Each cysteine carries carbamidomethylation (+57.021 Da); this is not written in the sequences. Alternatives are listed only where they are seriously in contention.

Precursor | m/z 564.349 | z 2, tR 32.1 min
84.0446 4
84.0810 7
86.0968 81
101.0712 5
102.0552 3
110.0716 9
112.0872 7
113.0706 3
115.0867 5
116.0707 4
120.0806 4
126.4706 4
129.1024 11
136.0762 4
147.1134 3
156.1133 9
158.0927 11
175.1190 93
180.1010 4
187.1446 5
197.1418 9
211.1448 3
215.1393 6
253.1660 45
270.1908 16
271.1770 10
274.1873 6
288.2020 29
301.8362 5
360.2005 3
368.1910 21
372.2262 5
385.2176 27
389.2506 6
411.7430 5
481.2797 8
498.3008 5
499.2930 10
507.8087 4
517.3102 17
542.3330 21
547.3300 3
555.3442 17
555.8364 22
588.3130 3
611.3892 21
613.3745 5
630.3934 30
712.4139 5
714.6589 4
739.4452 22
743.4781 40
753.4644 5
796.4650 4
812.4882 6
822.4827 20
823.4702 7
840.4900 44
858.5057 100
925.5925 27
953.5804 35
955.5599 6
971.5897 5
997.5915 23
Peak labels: 175.1190: y1 | 288.2020: y2 | 389.2506: y3 | 517.3102: y4 | 630.3934: y5 | 743.4781: y6 | 858.5057: y7 | 507.8087: y8²⁺ | 270.1908: b2 | 385.2176: b3 | 498.3008: b4 | 611.3892: b5 | 739.4452: b6 | 840.4900: b7 | 953.5804: b8 | 158.0927: y1-NH3 | 271.1770: y2-NH3 | 372.2262: y3-NH3 | 499.2930: y4-H2O | 613.3745: y5-NH3 | 997.5915: y8-NH3 | 253.1660: b2-NH3 | 368.1910: b3-NH3 | 481.2797: b4-NH3 | 822.4827: b7-H2O | 823.4702: b7-NH3 | 411.7430: b7-H2O²⁺ | 555.3442: parent-H2O²⁺ | 555.8364: parent-NH3²⁺ | 187.1446: internal TI-CO | 215.1393: internal TI | 84.0446: imm(Q-NH3) | 86.0968: imm(L/I) | 101.0712: imm(Q) | 112.0872: imm(R-NH3)
First choice: IRDIIQTIR
Estimated probability: 0.99
Not ruled out: none
Formula: C49H90N16O14
Theoretical neutral mass: 1126.6822 Da
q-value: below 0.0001
Protein: Pre-mRNA-processing factor 39 (SMACR_04574, A0A8S9A5R6)
Position in protein: 482-490
Taxon: Sordaria macrospora
Observed mass: 1126.683 Da

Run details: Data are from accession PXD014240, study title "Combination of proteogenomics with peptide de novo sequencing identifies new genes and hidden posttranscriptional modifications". The sample was sourced from Sordaria macrospora. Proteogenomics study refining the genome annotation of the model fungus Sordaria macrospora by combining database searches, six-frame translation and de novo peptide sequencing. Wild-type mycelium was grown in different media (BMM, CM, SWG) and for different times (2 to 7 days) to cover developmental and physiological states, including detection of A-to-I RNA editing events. Conditions of this sample: strain: R19027 (wild type); genotype: wild type; genome: PRJNA391581; material: mycelium; time: 7 days; medium: BMM liquid medium; method: trypsin digestion, pH 8. The proteins were cleaved with trypsin.